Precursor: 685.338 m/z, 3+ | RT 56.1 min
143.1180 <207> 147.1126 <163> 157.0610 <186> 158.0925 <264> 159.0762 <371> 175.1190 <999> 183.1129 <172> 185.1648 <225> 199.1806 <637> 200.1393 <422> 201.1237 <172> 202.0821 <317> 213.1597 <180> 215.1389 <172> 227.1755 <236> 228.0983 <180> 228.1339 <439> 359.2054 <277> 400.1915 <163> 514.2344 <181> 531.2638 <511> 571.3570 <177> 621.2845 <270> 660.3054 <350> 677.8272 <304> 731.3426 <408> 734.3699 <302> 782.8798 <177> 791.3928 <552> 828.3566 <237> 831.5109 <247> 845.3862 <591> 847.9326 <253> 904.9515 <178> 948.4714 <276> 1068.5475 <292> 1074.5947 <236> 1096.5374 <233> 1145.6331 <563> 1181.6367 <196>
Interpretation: unassigned
Measured neutral mass: 2052.992 Da

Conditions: Proteins were proteolysed with trypsin. Precursors were fragmented using HCD.